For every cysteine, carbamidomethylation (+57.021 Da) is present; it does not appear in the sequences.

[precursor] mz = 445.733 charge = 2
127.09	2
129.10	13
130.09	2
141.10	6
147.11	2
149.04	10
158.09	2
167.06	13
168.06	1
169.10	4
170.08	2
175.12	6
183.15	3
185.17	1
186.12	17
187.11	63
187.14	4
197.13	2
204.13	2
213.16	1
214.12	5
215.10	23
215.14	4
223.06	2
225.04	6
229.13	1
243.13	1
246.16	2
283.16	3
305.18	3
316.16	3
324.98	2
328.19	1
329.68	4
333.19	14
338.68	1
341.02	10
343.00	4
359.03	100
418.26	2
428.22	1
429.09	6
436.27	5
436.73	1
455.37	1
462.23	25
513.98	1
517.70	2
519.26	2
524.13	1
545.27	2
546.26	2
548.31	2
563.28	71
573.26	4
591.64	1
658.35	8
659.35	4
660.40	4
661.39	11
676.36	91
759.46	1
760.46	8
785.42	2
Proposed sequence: N(deam)VLTESAR
Match confidence: 99%
Alternative assignments: none in contention
PTMs: deamidation on N1; Chemical formula: C36H63N11O15; Backbone bonds with an ion: 6 of 7; Protein: Glutamine amidotransferase-like class 1 domain-containing protein 3, mitochondrial (GATD3, P0DPI2); Position in protein: 104-111; Precursor neutral mass: 889.451 Da; Stretches of unproven order: N1-V2
Peak annotations: {"y6": 676.36, "y5": 563.28, "a2": 187.11, "y4": 462.23, "b2": 215.10, "y3": 333.19, "y6-H2O": 658.35, "y1": 175.12, "y6-H2O^2": 329.68, "y3-NH3": 316.16, "y5-H2O": 545.27, "y2": 246.16, "y5-NH3": 546.26, "y1-NH3": 158.09, "y6^2": 338.68, "b3": 328.19, "VL internal": 213.16, "VL-CO internal": 185.17, "parent-H2O^2": 436.73, "y2-NH3": 229.13}

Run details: Species sampled: Homo sapiens. Proteins were subjected to digestion with trypsin. The spectra were recorded with HCD fragmentation.